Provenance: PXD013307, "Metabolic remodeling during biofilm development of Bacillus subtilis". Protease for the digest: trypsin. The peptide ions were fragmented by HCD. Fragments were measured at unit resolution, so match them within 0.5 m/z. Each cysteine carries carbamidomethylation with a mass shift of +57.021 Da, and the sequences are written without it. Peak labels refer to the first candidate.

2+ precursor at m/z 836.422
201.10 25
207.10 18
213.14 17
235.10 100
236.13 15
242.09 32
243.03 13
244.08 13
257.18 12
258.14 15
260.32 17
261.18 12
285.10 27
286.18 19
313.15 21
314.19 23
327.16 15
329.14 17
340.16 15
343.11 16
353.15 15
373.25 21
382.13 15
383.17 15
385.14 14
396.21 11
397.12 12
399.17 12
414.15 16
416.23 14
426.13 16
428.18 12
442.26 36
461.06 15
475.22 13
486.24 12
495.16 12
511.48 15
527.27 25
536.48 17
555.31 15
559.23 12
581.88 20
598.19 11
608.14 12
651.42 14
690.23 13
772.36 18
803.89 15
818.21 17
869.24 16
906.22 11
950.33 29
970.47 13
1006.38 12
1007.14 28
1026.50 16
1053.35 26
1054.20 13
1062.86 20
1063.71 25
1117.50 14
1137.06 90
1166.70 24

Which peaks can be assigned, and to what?
260.32 y2 +IK
373.25 y3 +L
536.48 y4 +Y
651.42 y5 +D
970.47 y8 +TAM[Oxidation]
1117.50 y9 +M[Oxidation]
559.23 y9++
772.36 y13++
242.09 b3 +AGI
313.15 b4 +A
442.26 b5 +E
555.31 b6 +I
285.10 a4
414.15 a5
527.27 a6

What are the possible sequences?
AGIAEIM[Oxidation]TAM[Oxidation]DYLIK
Estimated probability: 0.99

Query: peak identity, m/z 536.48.
The peak at m/z 536.48 belongs to y4, i.e. the last 4 residues (YLIK), charge 1+.

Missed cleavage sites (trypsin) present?
None were missed.

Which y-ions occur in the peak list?
y2, y3, y4, y5, y8, y9 and y13.

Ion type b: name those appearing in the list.
b3, b4, b5 and b6.